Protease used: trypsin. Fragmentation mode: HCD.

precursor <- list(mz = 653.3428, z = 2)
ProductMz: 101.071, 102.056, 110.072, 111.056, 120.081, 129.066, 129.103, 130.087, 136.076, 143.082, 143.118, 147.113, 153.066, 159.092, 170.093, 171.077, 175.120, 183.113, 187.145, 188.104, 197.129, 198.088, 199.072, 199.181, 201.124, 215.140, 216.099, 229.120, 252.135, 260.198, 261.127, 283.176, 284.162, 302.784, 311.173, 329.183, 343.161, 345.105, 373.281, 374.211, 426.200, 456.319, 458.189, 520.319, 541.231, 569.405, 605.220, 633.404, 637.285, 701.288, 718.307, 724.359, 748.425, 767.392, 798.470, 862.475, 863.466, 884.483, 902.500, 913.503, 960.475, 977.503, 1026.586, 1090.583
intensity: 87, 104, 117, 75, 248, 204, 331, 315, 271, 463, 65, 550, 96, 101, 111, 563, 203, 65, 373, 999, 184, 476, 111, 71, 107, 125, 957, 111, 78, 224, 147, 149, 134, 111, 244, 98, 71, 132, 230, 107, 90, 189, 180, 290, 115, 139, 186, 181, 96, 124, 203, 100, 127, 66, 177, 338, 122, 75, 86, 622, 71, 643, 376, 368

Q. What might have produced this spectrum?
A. NTLDNDIM(ox)LIK - 0.99

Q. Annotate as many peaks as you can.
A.
- y(1)-H2O, 129.103
- y(1)-NH3, 130.087
- y(1), 147.113
- internal TL-CO, 187.145
- a(2), 188.104
- internal TL-H2O, 197.129
- b(2)-H2O, 198.088
- b(2)-NH3, 199.072
- internal LD-CO, 201.124
- internal TL, 215.140
- b(2), 216.099
- internal LD, 229.120
- y(2), 260.198
- internal IM(ox), 261.127
- b(3)-H2O, 311.173
- b(3), 329.183
- internal LDN, 343.161
- internal DND, 345.105
- y(3), 373.281
- internal IM(ox)L, 374.211
- b(4)-H2O, 426.200
- y(4)-CH4SO, 456.319
- internal LDND, 458.189
- y(4), 520.319
- b(5)-NH3, 541.231
- y(5)-CH4SO, 569.405
- y(5), 633.404
- y(6), 748.425
- y(7), 862.475
- y(8)-CH4SO, 913.503
- y(8)-NH3, 960.475
- y(8), 977.503
- y(9)-CH4SO, 1026.586
- y(9), 1090.583

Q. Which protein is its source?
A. Trypsin (P00761, Sus scrofa), residues 87 to 97.